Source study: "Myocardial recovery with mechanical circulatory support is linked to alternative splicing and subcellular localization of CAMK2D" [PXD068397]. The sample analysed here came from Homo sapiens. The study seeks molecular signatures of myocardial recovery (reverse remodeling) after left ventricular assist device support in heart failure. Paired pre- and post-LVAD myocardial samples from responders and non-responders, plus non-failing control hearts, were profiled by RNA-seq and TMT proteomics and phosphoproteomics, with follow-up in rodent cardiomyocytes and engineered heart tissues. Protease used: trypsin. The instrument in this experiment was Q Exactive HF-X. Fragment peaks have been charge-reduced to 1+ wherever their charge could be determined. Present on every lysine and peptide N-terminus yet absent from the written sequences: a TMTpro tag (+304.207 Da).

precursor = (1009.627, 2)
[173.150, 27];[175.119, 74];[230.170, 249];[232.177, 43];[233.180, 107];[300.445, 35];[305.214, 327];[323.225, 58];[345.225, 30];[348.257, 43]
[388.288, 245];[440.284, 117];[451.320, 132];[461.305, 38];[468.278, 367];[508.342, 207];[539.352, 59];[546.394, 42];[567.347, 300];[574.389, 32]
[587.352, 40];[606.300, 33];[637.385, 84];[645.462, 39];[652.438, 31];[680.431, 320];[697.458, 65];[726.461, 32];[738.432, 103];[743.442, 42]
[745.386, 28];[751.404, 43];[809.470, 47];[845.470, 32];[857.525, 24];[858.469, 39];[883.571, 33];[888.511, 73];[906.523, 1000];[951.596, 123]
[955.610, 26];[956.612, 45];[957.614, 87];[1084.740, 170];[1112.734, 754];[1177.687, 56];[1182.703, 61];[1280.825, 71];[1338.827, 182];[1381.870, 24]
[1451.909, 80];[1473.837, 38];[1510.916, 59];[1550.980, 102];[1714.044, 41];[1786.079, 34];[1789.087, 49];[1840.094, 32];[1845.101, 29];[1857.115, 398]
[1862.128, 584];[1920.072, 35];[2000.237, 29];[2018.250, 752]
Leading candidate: YVLKPATEGK (confidence 0.99)
PTMs: only the fixed ones
Elemental formula: C75[13C]21H159N15[15N]6O24
Explained intensity: 64%
Cleavages seen: 9 of 9
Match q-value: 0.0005
Residues the ladder does not order: none
Fragment ions: 451.320 y1, 508.342 y2, 637.385 y3, 738.432 y4, 809.470 y5, 906.523 y6, 1338.827 y7, 1451.909 y8, 726.461 y8^2, 1550.980 y9, 468.278 b1, 567.347 b2, 680.431 b3, 1112.734 b4, 1280.825 b6, 1381.870 b7, 1510.916 b8, 888.511 y6-18, 440.284 a1, 539.352 a2, 652.438 a3, 1084.740 a4, 2018.250 p, 546.394 LK internal, 645.462 VLK internal, 305.214 whole tag